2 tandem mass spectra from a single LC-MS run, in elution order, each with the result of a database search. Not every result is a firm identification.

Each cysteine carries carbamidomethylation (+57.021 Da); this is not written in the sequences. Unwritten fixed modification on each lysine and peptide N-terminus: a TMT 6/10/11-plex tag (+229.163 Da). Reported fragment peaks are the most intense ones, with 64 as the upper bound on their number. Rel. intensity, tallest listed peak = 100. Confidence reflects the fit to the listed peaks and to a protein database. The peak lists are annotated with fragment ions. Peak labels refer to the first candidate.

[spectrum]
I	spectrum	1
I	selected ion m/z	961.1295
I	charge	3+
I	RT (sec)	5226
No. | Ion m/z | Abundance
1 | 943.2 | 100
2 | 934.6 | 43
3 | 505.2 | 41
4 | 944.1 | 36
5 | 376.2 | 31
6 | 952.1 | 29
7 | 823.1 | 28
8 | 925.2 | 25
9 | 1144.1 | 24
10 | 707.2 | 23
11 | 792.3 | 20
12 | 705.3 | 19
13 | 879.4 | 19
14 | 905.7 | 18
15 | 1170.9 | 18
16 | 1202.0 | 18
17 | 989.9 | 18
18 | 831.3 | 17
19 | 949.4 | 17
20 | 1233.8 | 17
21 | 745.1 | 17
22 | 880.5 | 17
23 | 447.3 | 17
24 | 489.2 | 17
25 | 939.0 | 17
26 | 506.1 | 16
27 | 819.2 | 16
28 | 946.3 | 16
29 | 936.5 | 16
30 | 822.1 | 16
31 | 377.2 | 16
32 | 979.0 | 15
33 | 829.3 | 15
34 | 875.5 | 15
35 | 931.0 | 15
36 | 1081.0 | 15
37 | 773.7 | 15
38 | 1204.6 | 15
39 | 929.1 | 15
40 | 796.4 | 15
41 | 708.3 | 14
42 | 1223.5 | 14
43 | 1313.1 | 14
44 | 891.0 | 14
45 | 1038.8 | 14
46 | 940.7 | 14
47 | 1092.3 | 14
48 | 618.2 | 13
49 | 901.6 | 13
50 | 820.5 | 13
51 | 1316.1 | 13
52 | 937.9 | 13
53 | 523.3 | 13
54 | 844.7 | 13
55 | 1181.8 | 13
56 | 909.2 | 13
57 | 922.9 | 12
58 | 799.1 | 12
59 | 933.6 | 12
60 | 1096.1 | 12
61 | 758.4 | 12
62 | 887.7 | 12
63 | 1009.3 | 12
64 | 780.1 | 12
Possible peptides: unassigned

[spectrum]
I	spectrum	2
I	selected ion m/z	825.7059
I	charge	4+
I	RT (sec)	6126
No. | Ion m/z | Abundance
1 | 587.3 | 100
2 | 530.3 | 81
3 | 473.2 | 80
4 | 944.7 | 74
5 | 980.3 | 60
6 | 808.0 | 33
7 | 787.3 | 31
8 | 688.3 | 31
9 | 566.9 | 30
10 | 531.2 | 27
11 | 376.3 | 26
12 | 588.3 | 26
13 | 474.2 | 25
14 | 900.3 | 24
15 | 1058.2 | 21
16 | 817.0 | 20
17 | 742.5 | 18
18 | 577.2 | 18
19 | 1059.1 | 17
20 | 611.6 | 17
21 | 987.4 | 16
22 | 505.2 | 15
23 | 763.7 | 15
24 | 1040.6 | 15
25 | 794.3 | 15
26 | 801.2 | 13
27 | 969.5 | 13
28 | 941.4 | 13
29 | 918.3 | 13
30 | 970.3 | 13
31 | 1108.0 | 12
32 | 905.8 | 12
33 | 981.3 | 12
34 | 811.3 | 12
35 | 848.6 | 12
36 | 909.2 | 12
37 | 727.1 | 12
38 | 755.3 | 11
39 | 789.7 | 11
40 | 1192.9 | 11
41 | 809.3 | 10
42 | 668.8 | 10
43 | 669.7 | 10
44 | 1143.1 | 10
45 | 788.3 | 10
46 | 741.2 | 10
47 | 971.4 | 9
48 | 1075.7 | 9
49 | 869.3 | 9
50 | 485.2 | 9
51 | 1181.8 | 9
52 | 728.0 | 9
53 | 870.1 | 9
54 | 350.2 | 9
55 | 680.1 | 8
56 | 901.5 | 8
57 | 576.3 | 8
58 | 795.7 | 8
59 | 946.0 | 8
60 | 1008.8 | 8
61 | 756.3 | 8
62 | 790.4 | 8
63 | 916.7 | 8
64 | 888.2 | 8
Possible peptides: no reliable match

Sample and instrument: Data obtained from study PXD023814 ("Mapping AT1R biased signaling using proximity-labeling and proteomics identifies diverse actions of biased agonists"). The sample was obtained from Homo sapiens. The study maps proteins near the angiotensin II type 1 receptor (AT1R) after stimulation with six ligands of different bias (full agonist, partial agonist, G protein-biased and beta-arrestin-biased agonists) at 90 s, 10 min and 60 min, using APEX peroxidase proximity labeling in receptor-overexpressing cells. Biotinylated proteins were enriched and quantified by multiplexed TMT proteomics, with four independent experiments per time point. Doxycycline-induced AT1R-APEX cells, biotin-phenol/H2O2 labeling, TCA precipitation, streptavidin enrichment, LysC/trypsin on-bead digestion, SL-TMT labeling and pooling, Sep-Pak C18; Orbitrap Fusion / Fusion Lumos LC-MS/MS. The sample: material: cells (streptavidin-enriched proximity-labeled proteins); genotype: doxycycline-inducible AT1R-APEX overexpression; extract: biotin-streptavidin enrichment; method: TMT multiplexed labeling, Orbitrap. Peptides were generated by digestion with trypsin. These are CID spectra. The fragment scans are low resolution (about ±0.5 m/z).